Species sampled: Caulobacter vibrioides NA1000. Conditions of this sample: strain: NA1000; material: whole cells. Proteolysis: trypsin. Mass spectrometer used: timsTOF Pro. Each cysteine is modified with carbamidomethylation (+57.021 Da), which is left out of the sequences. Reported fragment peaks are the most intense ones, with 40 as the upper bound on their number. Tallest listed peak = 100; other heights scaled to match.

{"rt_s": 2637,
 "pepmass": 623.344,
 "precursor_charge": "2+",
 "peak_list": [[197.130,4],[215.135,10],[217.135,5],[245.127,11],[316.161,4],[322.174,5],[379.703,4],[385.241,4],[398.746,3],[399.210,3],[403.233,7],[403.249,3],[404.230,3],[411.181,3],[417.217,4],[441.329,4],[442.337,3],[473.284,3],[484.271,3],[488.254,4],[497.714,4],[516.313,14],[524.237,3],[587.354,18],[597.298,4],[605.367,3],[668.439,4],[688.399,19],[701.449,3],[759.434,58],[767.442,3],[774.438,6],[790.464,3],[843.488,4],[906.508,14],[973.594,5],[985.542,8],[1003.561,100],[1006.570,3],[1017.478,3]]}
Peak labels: y3 +LDR = 403.23 | y4 +L = 516.31 | y5 +A = 587.35 | y6 +T = 688.40 | y7 +A = 759.43 | y8 +F = 906.51 | y9 +P = 1003.56 | y9-H2O = 985.54 | b3-H2O = 322.17 | a2 = 215.14 | PF-CO internal = 217.14 | PF internal = 245.13 | PFAT internal = 417.22 | PFATA internal = 488.25
Candidates, best first:
* EIPFATALLDR (very high)
Calculated mass: 1244.6765 Da
Share of listed intensity explained: 76%
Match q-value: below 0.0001
Source protein: PAS-family GGDEF/EAL protein (CCNA_00692, A0A0H3C5D0)
Location: 35-45
Taxon: Caulobacter vibrioides
Observed mass: 1244.673 Da